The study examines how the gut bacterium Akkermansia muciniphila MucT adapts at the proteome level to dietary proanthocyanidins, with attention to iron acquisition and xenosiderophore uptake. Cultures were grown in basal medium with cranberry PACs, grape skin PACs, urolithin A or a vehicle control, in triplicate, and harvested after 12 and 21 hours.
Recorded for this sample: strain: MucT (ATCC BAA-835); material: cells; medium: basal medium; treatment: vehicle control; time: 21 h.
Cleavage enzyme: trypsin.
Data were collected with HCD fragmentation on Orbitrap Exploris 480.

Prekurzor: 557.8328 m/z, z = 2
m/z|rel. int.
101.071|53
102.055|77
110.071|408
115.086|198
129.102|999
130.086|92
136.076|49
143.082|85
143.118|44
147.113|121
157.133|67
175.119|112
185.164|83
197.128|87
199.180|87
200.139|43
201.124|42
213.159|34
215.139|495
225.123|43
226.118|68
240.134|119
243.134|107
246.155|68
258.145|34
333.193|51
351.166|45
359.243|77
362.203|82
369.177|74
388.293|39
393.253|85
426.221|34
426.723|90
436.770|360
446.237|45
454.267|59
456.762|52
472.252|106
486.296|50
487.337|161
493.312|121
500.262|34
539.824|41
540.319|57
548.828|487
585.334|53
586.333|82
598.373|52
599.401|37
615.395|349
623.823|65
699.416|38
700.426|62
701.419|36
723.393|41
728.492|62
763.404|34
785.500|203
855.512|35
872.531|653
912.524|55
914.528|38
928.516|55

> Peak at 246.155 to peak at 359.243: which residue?
The step is 113.088; leucine or isoleucine (L/I) has residue mass 113.084 and matches it.

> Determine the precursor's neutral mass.
Take the m/z, subtract 1.00728, multiply what remains by 2, and you get 1113.651 Da.

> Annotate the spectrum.
175.12 y1, 246.16 y2, 359.24 y3, 487.34 y4, 615.40 y5, 785.50 y7, 393.25 y7++, 872.53 y8, 436.77 y8++, 493.31 y9++, 243.13 b2, 598.37 y5-NH3, 855.51 y8-NH3, 225.12 b2-H2O, 369.18 b4-H2O, 102.06 a1, 215.14 a2, 548.83 prec-H2O++, 201.12 int LS, 240.13 int LSG-H2O, 258.15 int LSG, 101.07 Imm-Q

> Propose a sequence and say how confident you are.
ELSGIQKLAR, high

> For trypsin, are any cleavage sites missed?
Missed sites: 1, after K7.